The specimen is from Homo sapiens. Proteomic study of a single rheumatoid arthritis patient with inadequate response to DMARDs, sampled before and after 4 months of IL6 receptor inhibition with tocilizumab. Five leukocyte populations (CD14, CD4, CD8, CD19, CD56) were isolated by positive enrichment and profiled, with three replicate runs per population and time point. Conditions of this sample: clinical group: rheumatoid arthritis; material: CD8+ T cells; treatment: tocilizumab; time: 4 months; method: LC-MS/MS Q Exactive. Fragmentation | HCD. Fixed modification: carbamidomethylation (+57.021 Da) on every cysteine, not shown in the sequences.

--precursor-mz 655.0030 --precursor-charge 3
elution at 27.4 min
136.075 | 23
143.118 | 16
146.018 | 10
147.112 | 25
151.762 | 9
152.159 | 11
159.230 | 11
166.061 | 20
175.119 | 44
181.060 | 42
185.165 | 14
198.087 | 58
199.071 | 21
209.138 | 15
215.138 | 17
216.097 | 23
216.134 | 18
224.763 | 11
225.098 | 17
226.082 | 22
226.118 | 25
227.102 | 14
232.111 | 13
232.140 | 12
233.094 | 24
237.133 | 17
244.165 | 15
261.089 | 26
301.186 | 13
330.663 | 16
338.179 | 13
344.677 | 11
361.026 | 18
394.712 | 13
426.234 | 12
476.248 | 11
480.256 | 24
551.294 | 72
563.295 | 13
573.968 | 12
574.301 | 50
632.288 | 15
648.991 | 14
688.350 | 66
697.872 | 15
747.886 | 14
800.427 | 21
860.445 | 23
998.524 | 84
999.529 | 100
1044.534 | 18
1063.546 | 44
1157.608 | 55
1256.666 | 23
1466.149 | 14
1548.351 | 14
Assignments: y1+ 175.119 | y2+ 338.179 | y4+ 480.256 | y5+ 551.294 | y6+ 688.350 | y6++ 344.677 | y9+ 1044.534 | y10+ 1157.608 | y11+ 1256.666 | y13++ 747.886 | y15++ 860.445 | y15+++ 573.968 | b2-H2O+ 225.098 | b2-NH3+ 226.082 | precursor-NH3+++ 648.991 | internal PQTHV 563.295 | imm. Y 136.075 | y15+++ M+1 574.301
Proposed peptides: {"QNPQTHVIENLHAAAYR at M+1": "probable"}
Modifications: none
Formula: C85H132N28O26
Theoretical neutral mass: 1960.9868 Da
Intensity explained: 38%
Protein: Cytochrome b-c1 complex subunit 2, mitochondrial (UQCRC2, P22695)